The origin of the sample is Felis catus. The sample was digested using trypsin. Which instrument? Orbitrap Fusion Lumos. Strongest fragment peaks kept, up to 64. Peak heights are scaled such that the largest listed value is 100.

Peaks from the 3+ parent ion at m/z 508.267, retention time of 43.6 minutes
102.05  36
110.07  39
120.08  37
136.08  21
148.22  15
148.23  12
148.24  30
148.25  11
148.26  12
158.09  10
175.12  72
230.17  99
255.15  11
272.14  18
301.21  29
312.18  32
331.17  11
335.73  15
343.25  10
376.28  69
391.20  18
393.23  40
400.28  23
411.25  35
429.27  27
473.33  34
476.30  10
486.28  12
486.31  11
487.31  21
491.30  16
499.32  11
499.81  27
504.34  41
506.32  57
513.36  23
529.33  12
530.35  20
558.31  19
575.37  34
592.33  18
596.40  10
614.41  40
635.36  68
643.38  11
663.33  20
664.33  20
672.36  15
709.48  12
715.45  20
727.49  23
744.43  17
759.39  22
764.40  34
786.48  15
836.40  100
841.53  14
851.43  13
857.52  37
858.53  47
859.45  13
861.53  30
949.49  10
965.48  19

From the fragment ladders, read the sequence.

A neutral mass of 1521.779 Da follows from the precursor at m/z 508.267 with charge 3+.

The y ions, taken from the C-terminus, build up from water plus a proton (19.018):
y1 175.12: +156.10 = R
y2 312.18: +137.06 = H
y3 411.25: +99.07 = V
y4 558.31: +147.06 = F
y5 672.36: +114.05 = N
y6 759.39: +87.03 = S
MH+ - last y ion: 763.40 = residues left unassigned

We read the b series from the N-terminus, starting from a proton (1.007):
b1 393.23: +392.22 = Y with the terminal +229.16
b2 506.32: +113.09 = L/I
b3 635.36: +129.04 = E
b4 764.40: +129.04 = E
b5 851.43: +87.03 = S
b6 965.48: +114.05 = N

The match is the peptide (tmt)-YLEESNFVHR. Its calculated mass is 1521.778 Da. The steps do not tell L from I, so the letters chosen there are not shown by the ladders.

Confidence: confident
Labelled peaks: E immonium = 102.05, H immonium = 110.07, F immonium = 120.08, Y immonium = 136.08, y1-NH3+ = 158.09, y1+ = 175.12, tag ion = 230.17, y2+ = 312.18, b1+ = 393.23, y3+ = 411.25, b2+ = 506.32, y4+ = 558.31, b3+ = 635.36, y5+ = 672.36, y6+ = 759.39, b4+ = 764.40, b5+ = 851.43, b6+ = 965.48